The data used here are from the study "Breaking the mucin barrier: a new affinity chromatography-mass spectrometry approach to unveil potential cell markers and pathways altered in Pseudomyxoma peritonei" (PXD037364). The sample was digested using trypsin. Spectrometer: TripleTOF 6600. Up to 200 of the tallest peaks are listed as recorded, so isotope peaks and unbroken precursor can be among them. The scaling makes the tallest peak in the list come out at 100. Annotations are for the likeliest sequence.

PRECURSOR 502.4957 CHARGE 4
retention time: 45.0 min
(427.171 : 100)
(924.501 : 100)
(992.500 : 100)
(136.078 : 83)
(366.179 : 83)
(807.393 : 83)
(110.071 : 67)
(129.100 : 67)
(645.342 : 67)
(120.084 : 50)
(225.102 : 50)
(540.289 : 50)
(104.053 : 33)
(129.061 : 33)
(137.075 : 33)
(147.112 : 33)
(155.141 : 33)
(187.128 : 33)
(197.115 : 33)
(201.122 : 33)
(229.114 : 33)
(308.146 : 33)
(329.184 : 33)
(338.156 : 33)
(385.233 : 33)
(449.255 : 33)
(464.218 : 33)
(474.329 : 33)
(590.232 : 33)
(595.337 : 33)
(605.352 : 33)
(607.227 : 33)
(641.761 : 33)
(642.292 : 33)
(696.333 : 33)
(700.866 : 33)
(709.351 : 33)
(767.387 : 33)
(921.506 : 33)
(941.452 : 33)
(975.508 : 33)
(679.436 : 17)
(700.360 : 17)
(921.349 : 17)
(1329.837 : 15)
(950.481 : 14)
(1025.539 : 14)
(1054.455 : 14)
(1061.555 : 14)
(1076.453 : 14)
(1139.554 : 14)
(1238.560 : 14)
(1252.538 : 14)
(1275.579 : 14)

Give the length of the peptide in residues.
It contains 17 residues.

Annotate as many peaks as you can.
mz,ion
427.171,b4
924.501,y8
136.078,Y immonium
110.071,H immonium
129.100,y1-H2O
645.342,y11(2+)
225.102,b2
104.053,M immonium
147.112,y1
590.232,b5
595.337,y5
641.761,b11-NH3(2+)
700.866,y12-NH3(2+)
700.360,y12-H2O(2+)
1061.555,y9

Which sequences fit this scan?
HSMAYQDLHSEITSLFK - firm, 99%

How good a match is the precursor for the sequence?
The calculated m/z is 502.4965, so the error is -1.5 ppm.

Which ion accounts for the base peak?
m/z 427.171, ion b4, the first 4 residues (HSMA), charge 1+.